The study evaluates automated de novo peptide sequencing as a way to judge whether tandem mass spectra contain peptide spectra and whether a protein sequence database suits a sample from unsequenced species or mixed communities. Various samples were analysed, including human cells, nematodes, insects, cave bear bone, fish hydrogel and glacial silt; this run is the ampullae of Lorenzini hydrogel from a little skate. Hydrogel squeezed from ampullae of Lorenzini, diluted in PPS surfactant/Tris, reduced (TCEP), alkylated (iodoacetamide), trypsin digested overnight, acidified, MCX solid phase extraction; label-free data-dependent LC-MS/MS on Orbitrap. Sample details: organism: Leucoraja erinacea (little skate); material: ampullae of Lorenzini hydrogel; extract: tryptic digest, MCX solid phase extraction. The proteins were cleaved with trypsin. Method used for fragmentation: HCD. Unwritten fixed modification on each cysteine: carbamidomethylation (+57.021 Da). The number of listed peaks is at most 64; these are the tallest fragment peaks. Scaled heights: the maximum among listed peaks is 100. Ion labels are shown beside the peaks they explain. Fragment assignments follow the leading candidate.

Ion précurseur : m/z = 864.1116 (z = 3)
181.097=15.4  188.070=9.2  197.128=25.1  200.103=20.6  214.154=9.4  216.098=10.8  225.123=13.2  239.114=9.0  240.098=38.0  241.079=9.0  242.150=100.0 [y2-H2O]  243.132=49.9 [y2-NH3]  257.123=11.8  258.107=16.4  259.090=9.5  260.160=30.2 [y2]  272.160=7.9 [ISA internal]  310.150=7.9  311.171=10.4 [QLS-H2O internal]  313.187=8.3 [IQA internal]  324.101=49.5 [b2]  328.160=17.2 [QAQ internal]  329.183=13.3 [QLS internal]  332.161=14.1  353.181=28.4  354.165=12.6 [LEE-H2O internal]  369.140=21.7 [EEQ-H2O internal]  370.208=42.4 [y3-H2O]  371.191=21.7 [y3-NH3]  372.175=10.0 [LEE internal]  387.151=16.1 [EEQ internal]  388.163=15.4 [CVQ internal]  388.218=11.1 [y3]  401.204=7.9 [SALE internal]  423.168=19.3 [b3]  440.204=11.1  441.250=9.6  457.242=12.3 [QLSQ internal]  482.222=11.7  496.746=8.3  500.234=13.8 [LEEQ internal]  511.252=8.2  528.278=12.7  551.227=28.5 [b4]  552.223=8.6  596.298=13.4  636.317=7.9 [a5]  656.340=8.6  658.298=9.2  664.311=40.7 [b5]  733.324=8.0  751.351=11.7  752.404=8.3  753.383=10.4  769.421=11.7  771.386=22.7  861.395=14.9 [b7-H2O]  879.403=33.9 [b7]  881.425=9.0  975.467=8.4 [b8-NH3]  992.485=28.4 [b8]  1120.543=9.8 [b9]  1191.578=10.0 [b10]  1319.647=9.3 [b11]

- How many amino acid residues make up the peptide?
  22 amino acid residues.

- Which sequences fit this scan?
  YCVQLSQIQAQISALEEQLQQI
Assignment confidence: 99%

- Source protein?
  Keratin, type I cytoskeletal 10 (KRT10, P13645, Homo sapiens), residues 400 to 421.

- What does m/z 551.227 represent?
  m/z 551.227 corresponds to b4, i.e. the first 4 residues (YCVQ), charge 1+.

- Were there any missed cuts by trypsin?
  Missed sites: 0.